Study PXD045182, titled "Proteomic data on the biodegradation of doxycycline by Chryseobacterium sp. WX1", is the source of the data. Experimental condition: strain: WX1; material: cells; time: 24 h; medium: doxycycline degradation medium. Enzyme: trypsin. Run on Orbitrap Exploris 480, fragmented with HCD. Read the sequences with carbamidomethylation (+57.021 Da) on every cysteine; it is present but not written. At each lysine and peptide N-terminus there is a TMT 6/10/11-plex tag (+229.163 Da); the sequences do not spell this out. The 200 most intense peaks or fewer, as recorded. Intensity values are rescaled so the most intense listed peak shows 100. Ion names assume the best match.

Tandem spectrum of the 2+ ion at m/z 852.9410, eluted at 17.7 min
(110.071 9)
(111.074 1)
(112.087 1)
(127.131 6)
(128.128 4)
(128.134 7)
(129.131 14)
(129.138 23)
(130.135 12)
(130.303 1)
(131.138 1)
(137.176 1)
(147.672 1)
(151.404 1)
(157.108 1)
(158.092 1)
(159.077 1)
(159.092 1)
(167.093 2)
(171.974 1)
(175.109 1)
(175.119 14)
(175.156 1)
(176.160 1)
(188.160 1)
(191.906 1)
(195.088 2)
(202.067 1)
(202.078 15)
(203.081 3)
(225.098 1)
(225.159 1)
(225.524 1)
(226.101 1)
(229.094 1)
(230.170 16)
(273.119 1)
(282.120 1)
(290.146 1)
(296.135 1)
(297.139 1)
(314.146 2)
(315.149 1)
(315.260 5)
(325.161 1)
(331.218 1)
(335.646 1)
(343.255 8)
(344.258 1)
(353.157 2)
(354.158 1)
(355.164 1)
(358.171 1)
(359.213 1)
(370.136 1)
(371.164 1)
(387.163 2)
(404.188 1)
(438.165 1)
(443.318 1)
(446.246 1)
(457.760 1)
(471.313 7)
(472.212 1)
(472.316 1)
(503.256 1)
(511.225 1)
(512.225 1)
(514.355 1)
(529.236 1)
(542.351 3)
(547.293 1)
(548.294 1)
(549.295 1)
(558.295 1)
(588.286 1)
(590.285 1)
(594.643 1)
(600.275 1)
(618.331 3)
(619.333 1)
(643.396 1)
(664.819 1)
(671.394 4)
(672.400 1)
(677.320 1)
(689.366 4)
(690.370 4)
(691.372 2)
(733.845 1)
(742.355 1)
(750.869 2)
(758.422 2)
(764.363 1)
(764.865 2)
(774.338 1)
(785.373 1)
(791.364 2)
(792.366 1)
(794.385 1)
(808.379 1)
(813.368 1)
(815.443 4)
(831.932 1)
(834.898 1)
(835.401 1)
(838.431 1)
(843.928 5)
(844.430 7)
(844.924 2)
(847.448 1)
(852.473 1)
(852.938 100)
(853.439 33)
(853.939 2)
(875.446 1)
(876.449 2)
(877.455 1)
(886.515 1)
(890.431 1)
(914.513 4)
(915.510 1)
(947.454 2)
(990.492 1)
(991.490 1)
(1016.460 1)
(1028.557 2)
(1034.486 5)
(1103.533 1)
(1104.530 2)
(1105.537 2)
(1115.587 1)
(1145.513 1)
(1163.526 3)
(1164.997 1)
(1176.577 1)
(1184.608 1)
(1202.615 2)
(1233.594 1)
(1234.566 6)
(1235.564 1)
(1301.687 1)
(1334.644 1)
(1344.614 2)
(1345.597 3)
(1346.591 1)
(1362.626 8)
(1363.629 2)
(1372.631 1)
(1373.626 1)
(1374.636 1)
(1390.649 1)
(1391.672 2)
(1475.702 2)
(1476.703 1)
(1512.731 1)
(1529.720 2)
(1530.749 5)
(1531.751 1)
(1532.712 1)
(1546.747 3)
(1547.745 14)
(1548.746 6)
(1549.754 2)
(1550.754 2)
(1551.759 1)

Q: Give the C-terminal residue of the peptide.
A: Arginine, i.e. R.

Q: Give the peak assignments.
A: 175.119 y1 +R; 290.146 y2 +D; 404.188 y3 +N; 503.256 y4 +V; 590.285 y5 +S; 677.320 y6 +S; 791.364 y7 +N; 890.431 y8 +V; 947.454 y9 +G; 1034.486 y10 +S; 1163.526 y11 +Q(deam); 1234.566 y12 +A; 1362.626 y13 +Q; 343.255 b1 +I; 471.313 b2 +Q; 542.351 b3 +A; 671.394 b4 +Q(deam); 758.422 b5 +S; 815.443 b6 +G; 914.513 b7 +V; 1028.557 b8 +N; 1115.587 b9 +S; 1202.615 b10 +S; 1301.687 b11 +V; 1530.749 b13 +ND; 157.108 y1-H2O; 158.092 y1-NH3; 273.119 y2-NH3; 387.163 y3-NH3; 774.338 y7-NH3; 1145.513 y11-H2O; 1344.614 y13-H2O; 1345.597 y13-NH3; 1184.608 b10-H2O; 315.260 a1; 443.318 a2; 514.355 a3; 643.396 a4; 886.515 a7; 843.928 precursor-H2O^2; 844.430 precursor-NH3^2; 852.938 precursor^2; 358.171 int(SGVN); 112.087 imm. R-NH3; 230.170 intact tag; 127.131 reporter ion; 128.128 reporter ion; 128.134 reporter ion; 129.131 reporter ion; 129.138 reporter ion; 130.135 reporter ion; 131.138 reporter ion; 344.258 b1+i; 472.316 b2+i; 672.400 b4+i; 792.366 y7+i; 853.439 precursor^2+i; 853.939 precursor^2+2i; 915.510 b7+i; 1235.564 y12+i; 1346.591 y13-NH3+i; 1363.629 y13+i; 1531.751 b13+i

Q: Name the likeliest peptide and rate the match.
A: IQAQ(deam)SGVNSSVNDR
Assignment confidence: confident

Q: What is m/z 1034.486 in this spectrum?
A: m/z 1034.486 is identified as y10, representing the last 10 residues (SGVNSSVNDR), charge 1+.